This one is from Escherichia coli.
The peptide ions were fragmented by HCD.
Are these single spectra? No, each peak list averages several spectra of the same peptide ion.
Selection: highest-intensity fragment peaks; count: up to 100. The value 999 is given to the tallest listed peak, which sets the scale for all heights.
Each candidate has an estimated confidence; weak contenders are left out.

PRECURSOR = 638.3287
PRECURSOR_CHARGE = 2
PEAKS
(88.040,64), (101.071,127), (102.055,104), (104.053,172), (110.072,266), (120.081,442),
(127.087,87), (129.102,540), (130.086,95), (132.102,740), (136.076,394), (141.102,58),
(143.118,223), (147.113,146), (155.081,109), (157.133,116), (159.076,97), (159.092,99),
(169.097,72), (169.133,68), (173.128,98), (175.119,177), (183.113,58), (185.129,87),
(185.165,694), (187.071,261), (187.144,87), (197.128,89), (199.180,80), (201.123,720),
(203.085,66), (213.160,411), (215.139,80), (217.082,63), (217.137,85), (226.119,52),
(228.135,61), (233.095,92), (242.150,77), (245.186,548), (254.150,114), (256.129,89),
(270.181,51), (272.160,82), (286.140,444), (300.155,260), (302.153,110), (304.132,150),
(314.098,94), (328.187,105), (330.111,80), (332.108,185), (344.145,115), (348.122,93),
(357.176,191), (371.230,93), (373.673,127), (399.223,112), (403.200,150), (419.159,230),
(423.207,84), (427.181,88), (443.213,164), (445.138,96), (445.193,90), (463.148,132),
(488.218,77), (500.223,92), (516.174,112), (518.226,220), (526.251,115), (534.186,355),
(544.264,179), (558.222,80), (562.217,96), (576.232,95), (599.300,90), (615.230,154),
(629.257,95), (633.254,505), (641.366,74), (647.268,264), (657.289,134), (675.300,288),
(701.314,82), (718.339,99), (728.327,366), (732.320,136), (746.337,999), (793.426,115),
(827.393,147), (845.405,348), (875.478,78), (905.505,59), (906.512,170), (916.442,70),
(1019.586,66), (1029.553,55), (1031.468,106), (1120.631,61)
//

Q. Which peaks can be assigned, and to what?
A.
ion	m/z
Imm-D	88.040
Imm-M	104.053
y1	132.102
a2	185.165
b2	213.160
int AVA	242.150
y2	245.186
int VAD	286.140
int ADI	300.155
int MAV	302.153
int TMA	304.132
int DDT-H2O	314.098
b3	328.187
int DTM-H2O	330.111
int DDT	332.108
int LDD	344.145
int DTM	348.122
int AVAD	357.176
int VADI	399.223
int TMAV	403.200
int DTMA	419.159
b4	443.213
int LDDT	445.193
int DDTM	463.148
b5-H2O	526.251
b5	544.264
b6-H2O	657.289
b6	675.300
a7	718.339
b7-H2O	728.327
b7	746.337
b8-H2O	827.393
b8	845.405
b9	916.442
b10	1031.468

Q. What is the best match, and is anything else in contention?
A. VLDDTMAVADIL
Estimated probability: 0.99